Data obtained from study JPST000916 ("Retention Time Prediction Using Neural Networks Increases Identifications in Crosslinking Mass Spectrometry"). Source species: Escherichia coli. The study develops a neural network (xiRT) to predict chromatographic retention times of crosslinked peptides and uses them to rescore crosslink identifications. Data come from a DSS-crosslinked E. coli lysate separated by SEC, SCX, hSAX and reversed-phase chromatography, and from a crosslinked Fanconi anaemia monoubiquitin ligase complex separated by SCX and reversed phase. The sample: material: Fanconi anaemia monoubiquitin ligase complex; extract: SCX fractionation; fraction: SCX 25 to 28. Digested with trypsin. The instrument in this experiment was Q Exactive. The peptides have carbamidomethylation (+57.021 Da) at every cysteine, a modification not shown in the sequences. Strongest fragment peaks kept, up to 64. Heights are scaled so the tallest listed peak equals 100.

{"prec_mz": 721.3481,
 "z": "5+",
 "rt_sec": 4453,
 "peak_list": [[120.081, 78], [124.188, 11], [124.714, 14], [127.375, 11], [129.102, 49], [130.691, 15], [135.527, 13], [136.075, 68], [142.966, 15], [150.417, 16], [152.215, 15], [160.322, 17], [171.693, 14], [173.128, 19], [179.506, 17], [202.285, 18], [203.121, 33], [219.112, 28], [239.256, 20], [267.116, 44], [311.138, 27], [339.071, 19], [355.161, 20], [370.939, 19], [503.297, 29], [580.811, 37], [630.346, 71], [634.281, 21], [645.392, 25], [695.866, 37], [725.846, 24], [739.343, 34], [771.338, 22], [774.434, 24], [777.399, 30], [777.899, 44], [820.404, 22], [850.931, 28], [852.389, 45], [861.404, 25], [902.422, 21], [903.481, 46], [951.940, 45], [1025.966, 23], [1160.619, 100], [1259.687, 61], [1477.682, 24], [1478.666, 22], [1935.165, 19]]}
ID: GFKGIMEGEYDHLPEQAFYMVGSIEEAVEKAK
ID confidence: 90%
Molecular formula: C162H244N38O51S2 | Mass error: -1.9 ppm | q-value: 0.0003 | Protein's organism: Escherichia coli | Neutral mass: 3601.704 Da | Order not fixed by the main ion series: G1-I5, M6-G8, E9-L13, P14-E15, Q16-A17, G22-I24, A27-K32
Fragment ions: 645.392 -> y6; 774.434 -> y7; 903.481 -> y8; 1160.619 -> y11; 580.811 -> y11²⁺; 1259.687 -> y12; 630.346 -> y12²⁺; 695.866 -> y13²⁺; 777.399 -> y14²⁺; 850.931 -> y15²⁺; 503.297 -> b5; 820.404 -> b8; 1477.682 -> b13; 739.343 -> b13²⁺; 852.389 -> b15²⁺; 951.940 -> b17²⁺; 129.102 -> y1-H2O; 219.112 -> internal AF; 311.138 -> internal FY; 355.161 -> internal PEQ; 120.081 -> imm. F; 136.075 -> imm. Y; 777.899 -> y14²⁺ iso1